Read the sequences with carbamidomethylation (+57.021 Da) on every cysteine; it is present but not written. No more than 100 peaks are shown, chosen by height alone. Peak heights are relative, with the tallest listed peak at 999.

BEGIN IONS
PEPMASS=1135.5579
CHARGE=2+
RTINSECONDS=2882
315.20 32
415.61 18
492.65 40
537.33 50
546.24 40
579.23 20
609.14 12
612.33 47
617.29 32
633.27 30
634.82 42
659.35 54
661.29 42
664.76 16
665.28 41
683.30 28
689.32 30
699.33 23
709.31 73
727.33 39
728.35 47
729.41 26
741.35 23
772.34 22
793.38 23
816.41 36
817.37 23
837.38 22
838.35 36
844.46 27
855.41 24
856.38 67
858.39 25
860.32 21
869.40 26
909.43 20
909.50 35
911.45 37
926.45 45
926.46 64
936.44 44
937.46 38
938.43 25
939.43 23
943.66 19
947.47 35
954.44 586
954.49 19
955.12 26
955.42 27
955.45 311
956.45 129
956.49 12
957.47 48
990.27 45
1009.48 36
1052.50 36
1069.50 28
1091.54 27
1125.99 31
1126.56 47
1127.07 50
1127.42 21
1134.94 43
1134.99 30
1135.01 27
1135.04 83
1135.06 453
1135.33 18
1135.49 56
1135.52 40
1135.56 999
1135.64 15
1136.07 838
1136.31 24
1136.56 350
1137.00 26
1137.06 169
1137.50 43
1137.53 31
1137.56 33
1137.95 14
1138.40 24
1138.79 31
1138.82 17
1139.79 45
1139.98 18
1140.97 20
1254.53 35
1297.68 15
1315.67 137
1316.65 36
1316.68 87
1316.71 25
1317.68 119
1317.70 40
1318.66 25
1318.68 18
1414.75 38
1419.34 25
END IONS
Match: LYTEGYQVPPGATYTAIEAPK via the M+1 peak
Estimated probability: 70%
Close rivals: none close
Neutral mass: 2269.101 Da (M+1 peak)
Marked peaks: y3 315.20 | b5-H2O 546.24 | a6 699.33 | b6-H2O 709.31 | b6 727.33 | y7 729.41 | b7-H2O 837.38 | b7-NH3 838.35 | b8-H2O 936.44 | y18-H2O^2 937.46 | b8 954.44 | y20-H2O^2 1069.50 | parent-NH3^2 1126.56 | parent-NH3^2 13C 1127.07 | parent^2 1135.06 | y13-H2O 1297.68 | y13 1315.67 | y13 13C 1316.68 | y13 13C2 1317.68 | y13 13C3 1318.68 | y14 1414.75

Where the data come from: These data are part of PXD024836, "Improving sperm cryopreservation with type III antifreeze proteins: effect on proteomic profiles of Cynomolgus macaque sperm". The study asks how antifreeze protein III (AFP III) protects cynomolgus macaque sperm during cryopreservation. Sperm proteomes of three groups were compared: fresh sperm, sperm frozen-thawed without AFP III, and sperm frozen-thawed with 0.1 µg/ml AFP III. Experimental condition: organism: Macaca fascicularis; material: sperm. Proteins were subjected to digestion with trypsin. The instrument used was timsTOF Pro.